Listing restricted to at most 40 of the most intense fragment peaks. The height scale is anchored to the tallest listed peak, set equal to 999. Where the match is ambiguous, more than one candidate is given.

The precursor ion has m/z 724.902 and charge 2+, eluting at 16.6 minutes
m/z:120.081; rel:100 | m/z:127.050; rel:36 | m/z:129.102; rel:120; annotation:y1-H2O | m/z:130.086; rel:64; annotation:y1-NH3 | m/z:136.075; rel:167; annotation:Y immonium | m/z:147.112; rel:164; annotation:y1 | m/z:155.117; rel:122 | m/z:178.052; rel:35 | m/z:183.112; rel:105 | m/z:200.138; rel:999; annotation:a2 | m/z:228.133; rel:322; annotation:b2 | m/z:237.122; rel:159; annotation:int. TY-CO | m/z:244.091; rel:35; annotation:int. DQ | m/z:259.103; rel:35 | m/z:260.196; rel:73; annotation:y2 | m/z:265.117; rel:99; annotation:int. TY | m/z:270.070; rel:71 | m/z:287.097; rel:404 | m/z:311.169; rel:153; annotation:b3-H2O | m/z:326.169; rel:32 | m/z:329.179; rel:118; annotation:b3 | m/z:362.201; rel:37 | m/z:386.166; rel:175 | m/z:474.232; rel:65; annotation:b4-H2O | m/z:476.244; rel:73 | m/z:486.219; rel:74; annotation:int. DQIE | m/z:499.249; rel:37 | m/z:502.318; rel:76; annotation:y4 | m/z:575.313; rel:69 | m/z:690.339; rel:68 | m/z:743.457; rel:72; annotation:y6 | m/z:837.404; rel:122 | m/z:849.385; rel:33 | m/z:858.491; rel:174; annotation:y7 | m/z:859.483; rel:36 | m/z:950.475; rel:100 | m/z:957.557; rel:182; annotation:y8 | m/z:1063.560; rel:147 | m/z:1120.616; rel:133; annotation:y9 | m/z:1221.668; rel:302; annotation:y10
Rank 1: NITYVDQIEIIK
P(correct): 0.99
Modified residues: none; Chemical formula: C66H109N15O21; Calculated mass: 1447.7922 Da; Cleavages seen: 8 of 11; Protein's organism: Dictyostelium discoideum; Observed mass: 1447.789 Da; Residues whose order the peaks leave open: N1-I2, Q7-I8, E9-I10

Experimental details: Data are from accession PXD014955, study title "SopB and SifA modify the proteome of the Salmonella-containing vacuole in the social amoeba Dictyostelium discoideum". The study's record names Dictyostelium discoideum and Salmonella enterica subsp. enterica serovar Typhimurium str. 14028S. For digestion, trypsin was used. The spectra come from Q Exactive, and fragmentation was by HCD.